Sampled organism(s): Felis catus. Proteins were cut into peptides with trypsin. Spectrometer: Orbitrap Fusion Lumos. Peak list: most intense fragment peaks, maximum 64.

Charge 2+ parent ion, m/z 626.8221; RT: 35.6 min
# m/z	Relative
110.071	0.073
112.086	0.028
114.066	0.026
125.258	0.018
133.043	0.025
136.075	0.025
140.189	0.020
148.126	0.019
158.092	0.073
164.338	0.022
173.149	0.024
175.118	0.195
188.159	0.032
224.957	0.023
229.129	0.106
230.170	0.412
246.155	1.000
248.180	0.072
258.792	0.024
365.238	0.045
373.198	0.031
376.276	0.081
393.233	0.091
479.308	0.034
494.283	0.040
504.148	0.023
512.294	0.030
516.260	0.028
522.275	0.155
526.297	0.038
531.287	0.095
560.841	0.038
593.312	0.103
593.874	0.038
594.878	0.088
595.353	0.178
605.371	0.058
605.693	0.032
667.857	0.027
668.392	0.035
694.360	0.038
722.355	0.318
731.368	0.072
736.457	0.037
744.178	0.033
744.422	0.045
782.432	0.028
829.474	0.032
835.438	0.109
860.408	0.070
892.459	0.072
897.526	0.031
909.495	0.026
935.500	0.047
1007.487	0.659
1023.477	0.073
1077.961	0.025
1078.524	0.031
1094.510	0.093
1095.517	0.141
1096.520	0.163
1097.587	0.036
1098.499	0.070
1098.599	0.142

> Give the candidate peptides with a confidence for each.
[+229.1629]-YEAELGDAR
ID confidence: 99%

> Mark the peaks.
246.155 is y2, 1007.487 is b7, 230.170 is intact tag, 722.355 is b4, 175.118 is y1, 522.275 is b2, 835.438 is b5, 229.129 is y2-NH3, 593.312 is b3, 531.287 is y5, 393.233 is b1, 158.092 is y1-NH3, 892.459 is b6, 731.368 is y7, 860.408 is y8, 365.238 is a1, 494.283 is a2, 694.360 is a4, 1078.524 is b8, 112.086 is immonium R-NH3, 136.075 is immonium Y

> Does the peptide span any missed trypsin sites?
None present.

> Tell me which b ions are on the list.
b1, b2, b3, b4, b5, b6, b7 and b8.